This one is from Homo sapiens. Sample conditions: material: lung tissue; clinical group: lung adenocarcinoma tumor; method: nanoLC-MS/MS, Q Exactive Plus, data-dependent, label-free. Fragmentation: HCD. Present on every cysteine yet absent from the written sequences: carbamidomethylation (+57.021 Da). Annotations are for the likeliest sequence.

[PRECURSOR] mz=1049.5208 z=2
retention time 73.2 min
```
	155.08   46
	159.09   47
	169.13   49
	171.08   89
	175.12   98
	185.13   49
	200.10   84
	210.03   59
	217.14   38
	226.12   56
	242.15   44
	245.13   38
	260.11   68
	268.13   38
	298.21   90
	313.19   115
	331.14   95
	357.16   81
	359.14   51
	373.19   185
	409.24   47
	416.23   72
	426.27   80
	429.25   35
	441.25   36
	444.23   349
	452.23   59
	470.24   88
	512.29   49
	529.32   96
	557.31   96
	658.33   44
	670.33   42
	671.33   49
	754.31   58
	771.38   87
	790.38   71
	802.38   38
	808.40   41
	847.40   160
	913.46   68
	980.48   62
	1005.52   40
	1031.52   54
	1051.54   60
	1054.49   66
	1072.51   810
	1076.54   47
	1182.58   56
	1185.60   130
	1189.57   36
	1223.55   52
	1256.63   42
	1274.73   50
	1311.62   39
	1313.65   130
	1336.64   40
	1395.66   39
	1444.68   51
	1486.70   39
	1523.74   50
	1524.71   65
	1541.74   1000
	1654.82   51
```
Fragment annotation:
- 790.38: y7
- 847.40: y8
- 1072.51: y10
- 1185.60: y11
- 1256.63: y12
- 1313.65: y13
- 1444.68: y14
- 1541.74: y15
- 771.38: y15^2
- 1654.82: y16
- 245.13: b2
- 373.19: b3
- 444.23: b4
- 557.31: b5
- 913.46: b9
- 1054.49: y10-H2O
- 1523.74: y15-H2O
- 1524.71: y15-NH3
- 217.14: a2
- 416.23: a4
- 529.32: a5
- 155.08: GP internal
- 185.13: AL internal
- 200.10: QA internal
- 226.12: PQ internal
- 242.15: GAL internal
- 260.11: MQ internal
- 313.19: QAL internal
- 331.14: MQA internal
- 357.16: PMQ internal
- 470.24: PMGAL internal
First choice: LMQALPMGALPQGPMQN[Deamidated]ATK 0.45; else LMQALPMGALPQGPMQ[Deamidated]NATK 0.45
These differ only in where the modification sits.
Taxon: Homo sapiens | Neutral mass: 2097.027 Da